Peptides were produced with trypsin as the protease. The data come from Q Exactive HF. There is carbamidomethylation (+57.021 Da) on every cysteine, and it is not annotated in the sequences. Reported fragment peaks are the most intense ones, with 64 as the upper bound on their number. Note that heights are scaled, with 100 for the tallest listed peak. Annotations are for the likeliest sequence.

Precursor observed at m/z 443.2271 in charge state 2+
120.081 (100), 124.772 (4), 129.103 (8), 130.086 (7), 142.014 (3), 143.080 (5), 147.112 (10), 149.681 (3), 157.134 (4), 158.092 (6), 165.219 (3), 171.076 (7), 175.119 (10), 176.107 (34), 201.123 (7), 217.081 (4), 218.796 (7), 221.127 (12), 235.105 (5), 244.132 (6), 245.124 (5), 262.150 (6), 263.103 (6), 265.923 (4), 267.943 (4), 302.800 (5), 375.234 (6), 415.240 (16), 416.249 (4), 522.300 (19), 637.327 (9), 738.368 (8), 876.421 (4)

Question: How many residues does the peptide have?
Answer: Length: 7 residues.

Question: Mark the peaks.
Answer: y1 +R 175.119 | y2 +S 262.150 | y3 +L 375.234 | y4 +F 522.300 | y5 +D 637.327 | y6 +T 738.368 | y1-NH3 158.092 | y2-NH3 245.124 | a2 221.127 | int LS 201.123 | int TD 217.081 | int DF-CO 235.105 | int DF 263.103 | Imm-F 120.081

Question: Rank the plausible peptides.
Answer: FTDFLSR
Match probability: 99%
Also possible: none

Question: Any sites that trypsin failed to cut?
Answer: None present.

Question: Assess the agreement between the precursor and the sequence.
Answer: Referenced to the computed m/z of 443.2269, the error is +0.5 ppm.

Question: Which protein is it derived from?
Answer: tRNA-specific 2-thiouridylase MnmA (mnmA, B4EVG2, Proteus mirabilis), residues 207 to 213; number of other genes with the same peptide: 1.

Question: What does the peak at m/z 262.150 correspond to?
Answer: m/z 262.150 is identified as y2, representing the last 2 residues (SR), charge 1+.